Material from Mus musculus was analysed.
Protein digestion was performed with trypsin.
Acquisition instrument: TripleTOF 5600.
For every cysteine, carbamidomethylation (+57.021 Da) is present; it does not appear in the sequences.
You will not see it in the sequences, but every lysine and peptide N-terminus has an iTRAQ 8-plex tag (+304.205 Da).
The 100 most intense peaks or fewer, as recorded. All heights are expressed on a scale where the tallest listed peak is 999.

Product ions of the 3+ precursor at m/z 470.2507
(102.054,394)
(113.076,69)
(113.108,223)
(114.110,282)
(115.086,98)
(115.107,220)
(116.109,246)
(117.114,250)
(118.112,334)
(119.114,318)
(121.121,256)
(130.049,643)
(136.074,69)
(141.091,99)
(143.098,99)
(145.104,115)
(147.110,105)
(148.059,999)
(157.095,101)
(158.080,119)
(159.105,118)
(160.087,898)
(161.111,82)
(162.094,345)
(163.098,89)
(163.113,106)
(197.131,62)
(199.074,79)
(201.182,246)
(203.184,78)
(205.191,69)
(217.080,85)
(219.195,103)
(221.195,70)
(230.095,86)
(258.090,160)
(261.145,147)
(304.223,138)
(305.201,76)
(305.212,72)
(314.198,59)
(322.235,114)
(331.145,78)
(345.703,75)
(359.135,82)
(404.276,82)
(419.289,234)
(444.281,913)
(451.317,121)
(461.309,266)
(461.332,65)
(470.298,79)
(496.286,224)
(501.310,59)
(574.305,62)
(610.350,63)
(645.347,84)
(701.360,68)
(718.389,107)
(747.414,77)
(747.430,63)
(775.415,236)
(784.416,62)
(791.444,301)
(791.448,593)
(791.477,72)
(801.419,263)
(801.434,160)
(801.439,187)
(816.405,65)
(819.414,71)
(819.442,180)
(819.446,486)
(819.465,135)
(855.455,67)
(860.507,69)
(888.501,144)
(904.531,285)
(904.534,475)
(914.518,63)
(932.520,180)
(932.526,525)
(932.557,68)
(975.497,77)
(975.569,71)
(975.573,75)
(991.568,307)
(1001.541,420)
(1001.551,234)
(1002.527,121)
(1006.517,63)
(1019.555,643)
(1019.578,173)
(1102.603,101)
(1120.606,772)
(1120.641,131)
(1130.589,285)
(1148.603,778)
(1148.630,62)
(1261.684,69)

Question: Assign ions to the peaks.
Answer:
m/z 102.054: immonium E
m/z 113.108: reporter
m/z 114.110: reporter
m/z 115.107: reporter
m/z 116.109: reporter
m/z 117.114: reporter
m/z 118.112: reporter
m/z 119.114: reporter
m/z 121.121: reporter
m/z 130.049: y1-H2O+
m/z 148.059: y1+
m/z 261.145: y2+
m/z 305.212: cleaved tag
m/z 359.135: int(PCT)
m/z 461.309: b1+
m/z 701.360: b3-NH3+
m/z 718.389: b3+
m/z 791.448: a4+
m/z 801.434: b4-H2O+
m/z 819.446: b4+
m/z 904.531: a5+
m/z 914.518: b5-H2O+
m/z 932.526: b5+
m/z 991.568: a6+
m/z 1001.551: b6-H2O+
m/z 1002.527: b6-NH3+
m/z 1019.555: b6+
m/z 1120.606: a7+
m/z 1130.589: b7-H2O+
m/z 1148.603: b7+
m/z 1261.684: b8+

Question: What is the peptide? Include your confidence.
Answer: RPCTLSELE
Est. probability: 99%
Runners-up: -